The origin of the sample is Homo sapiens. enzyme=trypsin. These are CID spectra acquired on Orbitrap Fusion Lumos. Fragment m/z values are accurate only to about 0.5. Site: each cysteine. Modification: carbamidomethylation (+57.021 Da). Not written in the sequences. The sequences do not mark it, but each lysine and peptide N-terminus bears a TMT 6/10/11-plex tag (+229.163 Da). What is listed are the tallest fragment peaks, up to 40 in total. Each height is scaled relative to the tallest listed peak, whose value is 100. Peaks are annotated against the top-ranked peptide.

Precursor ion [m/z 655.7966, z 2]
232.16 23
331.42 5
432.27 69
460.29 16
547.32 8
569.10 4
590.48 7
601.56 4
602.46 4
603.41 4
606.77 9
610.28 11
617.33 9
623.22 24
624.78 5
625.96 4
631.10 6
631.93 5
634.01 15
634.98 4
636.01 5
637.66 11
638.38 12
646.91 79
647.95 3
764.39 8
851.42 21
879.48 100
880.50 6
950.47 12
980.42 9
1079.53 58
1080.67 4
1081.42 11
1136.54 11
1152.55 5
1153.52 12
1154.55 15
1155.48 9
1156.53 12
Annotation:
y2	232.16
b1	331.42
y4 or a2	432.27
b2	460.29
precursor-H2O++	646.91
y7 or b5	764.39
y8	851.42
b6	879.48
b6 iso1	880.50
b7	950.47
y9	980.42
b8	1079.53
b8 iso1	1080.67
b9	1136.54
Proposed peptide: TESGCDAEGR
ID confidence: 99%
Elemental formula: C47[13C]4H84N15[15N]O22S
Matched intensity: 66%
Cleavages seen: 6 of 9
Species: Homo sapiens
Measured neutral mass: 1309.579 Da
Order not shown by the fragments: S3-D6